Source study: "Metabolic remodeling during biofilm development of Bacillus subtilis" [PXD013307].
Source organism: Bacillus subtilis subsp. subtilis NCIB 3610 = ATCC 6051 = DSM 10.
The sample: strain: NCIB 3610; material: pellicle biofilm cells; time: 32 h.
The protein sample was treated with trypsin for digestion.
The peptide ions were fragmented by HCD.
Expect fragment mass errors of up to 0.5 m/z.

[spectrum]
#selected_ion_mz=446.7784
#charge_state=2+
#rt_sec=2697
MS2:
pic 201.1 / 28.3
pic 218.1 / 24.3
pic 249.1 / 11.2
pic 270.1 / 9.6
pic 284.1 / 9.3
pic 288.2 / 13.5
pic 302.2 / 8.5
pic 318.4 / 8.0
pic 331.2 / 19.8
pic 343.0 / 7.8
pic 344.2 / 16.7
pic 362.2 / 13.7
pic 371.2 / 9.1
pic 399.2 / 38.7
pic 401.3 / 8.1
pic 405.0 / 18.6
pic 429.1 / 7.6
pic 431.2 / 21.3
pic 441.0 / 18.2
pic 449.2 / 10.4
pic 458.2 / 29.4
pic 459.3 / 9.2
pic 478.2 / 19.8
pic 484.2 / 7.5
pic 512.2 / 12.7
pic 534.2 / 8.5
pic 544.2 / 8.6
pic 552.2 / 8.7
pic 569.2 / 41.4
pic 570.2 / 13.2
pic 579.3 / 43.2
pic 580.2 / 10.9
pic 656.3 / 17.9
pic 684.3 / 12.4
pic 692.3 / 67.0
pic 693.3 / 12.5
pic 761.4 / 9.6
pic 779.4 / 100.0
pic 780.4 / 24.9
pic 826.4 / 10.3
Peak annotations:
218.1 → y2
331.2 → y3
478.2 → y4
579.3 → y5
692.3 → y6
779.4 → y7
201.1 → b2
761.4 → y7-H2O
544.2 → b5-H2O
534.2 → a5
580.2 → y5 M+1
693.3 → y6 M+1
780.4 → y7 M+1
Matches:
1) LSLTFIAK [almost certain]
Mods: none; Elemental formula: C43H73N9O11; Calculated mass: 891.5430 Da; Mass error: -0.8 ppm; Matched intensity: 49%; Cleavages seen: 6 of 7; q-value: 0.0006; Organism: Bacillus subtilis; Measured neutral mass: 891.542 Da; Order taken from the database: A7-K8